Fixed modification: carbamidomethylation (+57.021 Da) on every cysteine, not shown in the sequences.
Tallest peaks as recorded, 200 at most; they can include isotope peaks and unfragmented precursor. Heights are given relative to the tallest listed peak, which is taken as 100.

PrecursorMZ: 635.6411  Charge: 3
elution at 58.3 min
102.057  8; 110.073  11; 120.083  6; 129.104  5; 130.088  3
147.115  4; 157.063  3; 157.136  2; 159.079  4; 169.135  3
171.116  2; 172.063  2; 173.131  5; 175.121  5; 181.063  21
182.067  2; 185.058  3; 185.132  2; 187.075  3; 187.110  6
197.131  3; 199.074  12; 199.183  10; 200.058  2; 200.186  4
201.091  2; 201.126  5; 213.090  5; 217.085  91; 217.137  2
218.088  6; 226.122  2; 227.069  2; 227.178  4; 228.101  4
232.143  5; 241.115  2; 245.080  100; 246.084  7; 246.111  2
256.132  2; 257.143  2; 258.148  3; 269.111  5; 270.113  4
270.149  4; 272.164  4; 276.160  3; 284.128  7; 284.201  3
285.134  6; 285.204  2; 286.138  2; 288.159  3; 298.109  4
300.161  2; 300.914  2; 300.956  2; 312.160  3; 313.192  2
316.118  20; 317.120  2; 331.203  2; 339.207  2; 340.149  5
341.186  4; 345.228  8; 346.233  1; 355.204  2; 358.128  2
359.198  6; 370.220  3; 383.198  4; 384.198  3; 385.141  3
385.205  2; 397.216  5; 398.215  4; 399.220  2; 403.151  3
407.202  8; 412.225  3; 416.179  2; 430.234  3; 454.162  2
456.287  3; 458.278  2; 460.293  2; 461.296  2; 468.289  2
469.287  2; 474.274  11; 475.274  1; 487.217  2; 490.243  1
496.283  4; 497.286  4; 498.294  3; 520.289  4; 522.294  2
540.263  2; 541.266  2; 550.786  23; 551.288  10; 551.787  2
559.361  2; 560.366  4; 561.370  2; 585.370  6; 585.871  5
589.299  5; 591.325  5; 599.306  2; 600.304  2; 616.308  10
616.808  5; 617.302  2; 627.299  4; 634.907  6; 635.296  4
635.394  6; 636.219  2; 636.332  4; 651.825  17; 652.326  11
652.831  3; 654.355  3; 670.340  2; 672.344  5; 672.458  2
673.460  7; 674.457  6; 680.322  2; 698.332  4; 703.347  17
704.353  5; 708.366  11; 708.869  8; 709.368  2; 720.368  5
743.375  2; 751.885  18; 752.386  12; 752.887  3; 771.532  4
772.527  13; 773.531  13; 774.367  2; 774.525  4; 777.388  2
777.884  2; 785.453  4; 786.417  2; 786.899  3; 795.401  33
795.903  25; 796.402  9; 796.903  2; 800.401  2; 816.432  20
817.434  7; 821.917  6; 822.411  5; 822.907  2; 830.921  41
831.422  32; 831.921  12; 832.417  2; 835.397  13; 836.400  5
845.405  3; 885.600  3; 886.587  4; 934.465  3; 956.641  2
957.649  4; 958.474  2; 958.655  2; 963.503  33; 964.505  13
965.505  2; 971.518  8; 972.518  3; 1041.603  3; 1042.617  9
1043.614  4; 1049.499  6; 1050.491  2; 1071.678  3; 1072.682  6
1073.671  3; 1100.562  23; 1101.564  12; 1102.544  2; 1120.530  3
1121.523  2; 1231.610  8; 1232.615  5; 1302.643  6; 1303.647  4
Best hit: DEASSIAMHFINDEIGR (confident, 99%)
Calculated monoisotopic mass: 1903.8734 Da | Intensity explained: 64% | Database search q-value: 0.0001 | Protein: Beta-glucoside operon antiterminator (BTBSAS_170015, A0A1D2KEJ8) | Position in protein: 147-163 | Observed mass: 1903.901 Da | Residues whose order the peaks leave open: D1-E2
Fragment annotation: 175.121 is y1+ +R, 232.143 is y2+ +G, 345.228 is y3+ +I, 474.274 is y4+ +E, 589.299 is y5+ +D, 703.347 is y6+ +N, 816.432 is y7+ +I, 963.503 is y8+ +F, 1100.562 is y9+ +H, 550.786 is y9++, 1231.610 is y10+ +M, 616.308 is y10++, 1302.643 is y11+ +A, 651.825 is y11++, 708.366 is y12++ +I, 751.885 is y13++ +S, 795.401 is y14++ +S, 830.921 is y15++ +A, 245.080 is b2+ +DE, 316.118 is b3+ +A, 403.151 is b4+ +S, 743.375 is y13-NH3++, 821.917 is y15-H2O++, 227.069 is b2-H2O+, 298.109 is b3-H2O+, 385.141 is b4-H2O+, 217.085 is a2+, 157.136 is IA-CO internal, 159.079 is AS internal, 171.116 is IG internal, 173.131 is SI-CO internal, 185.132 is IA internal, 201.091 is EA internal, 201.126 is SI internal, 228.101 is ASS-H2O internal, 241.115 is MH-CO internal, 246.111 is ASS internal, 269.111 is MH internal, 270.149 is SSI-H2O internal, 272.164 is SIA internal, 288.159 is SSI internal, 300.161 is EIG internal, 340.149 is AMH internal, 359.198 is ASSI internal, 416.179 is MHF internal, 487.217 is AMHF internal, 102.057 is E immonium, 110.073 is H immonium, 120.083 is F immonium, 218.088 is a2+ isotope, 246.084 is b2+ isotope, 317.120 is b3+ isotope, 346.233 is y3+ isotope, 475.274 is y4+ isotope, 551.288 is y9++ isotope, 551.787 is y9++ 2nd isotope, 616.808 is y10++ isotope, 652.326 is y11++ isotope, 652.831 is y11++ 2nd isotope, 704.353 is y6+ isotope, 708.869 is y12++ isotope, 709.368 is y12++ 2nd isotope, 752.386 is y13++ isotope, 752.887 is y13++ 2nd isotope, 795.903 is y14++ isotope, 796.402 is y14++ 2nd isotope, 796.903 is y14++ 3rd isotope, 817.434 is y7+ isotope, 822.411 is y15-H2O++ isotope, 822.907 is y15-H2O++ 2nd isotope, 831.422 is y15++ isotope, 831.921 is y15++ 2nd isotope, 832.417 is y15++ 3rd isotope, 964.505 is y8+ isotope, 965.505 is y8+ 2nd isotope, 1101.564 is y9+ isotope, 1232.615 is y10+ isotope, 1303.647 is y11+ isotope
Likely interfering peptide: DKLVESIADVDEAIMEK (3+, m/z 635.67): 147.115 is y1+, 276.160 is y2+, 407.202 is y3+, 456.287 is b4+, 520.289 is y4+, 591.325 is y5+, 720.368 is y6+, 785.453 is b7+, 835.397 is y7+, 934.465 is y8+, 971.518 is b9+, 1049.499 is y9+, 1120.530 is y10+

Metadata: Sample conditions: material: bacterial cells; medium: meat simulation medium; time: exponential growth phase. The proteins had been digested by trypsin. Which instrument and fragmentation? Q Exactive HF-X and HCD.